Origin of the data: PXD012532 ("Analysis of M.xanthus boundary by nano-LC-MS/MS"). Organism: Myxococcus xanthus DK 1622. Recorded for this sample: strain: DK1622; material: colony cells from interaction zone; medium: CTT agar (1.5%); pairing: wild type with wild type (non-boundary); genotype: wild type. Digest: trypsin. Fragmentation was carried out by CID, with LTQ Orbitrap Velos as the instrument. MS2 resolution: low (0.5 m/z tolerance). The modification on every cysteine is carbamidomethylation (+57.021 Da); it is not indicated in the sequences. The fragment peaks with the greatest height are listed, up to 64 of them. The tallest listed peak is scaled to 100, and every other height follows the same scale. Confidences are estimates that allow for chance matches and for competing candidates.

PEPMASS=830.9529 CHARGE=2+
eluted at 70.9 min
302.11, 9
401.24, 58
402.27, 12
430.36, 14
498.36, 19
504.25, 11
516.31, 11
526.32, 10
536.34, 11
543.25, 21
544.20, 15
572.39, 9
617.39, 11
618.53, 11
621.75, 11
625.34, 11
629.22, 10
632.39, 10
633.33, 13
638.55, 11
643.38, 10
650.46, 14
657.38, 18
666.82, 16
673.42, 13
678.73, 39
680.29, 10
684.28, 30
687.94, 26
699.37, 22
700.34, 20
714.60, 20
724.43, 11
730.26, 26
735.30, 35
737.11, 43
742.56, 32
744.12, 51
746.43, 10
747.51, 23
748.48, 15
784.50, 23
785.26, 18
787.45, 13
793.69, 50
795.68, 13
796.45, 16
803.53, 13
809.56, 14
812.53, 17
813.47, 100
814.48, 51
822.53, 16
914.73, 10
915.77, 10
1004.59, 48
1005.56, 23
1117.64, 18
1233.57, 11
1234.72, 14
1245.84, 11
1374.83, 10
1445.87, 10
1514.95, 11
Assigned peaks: y4 (536.34), y5 (650.46), y6 (747.51), y9 (1004.59), y10 (1117.64), y11 (1245.84), y12 (1374.83), y12 2+ (687.94), y13 (1445.87), y14 2+ (787.45), b6 (657.38), b14 (1514.95), y5-H2O (632.39), y5-NH3 (633.33), b5-H2O (526.32), b8-H2O (809.56), a5 (516.31), y6 isotope (748.48), y9 isotope (1005.56)
Possible identities:
  SKAEQLGISPNFLEK, 99%
Chemical formula: C74H121N19O24 | Calculated mass: 1659.8832 Da | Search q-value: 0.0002 | Neutral mass: 1659.891 Da | Stretches of unproven order: G7-S9, F12-E14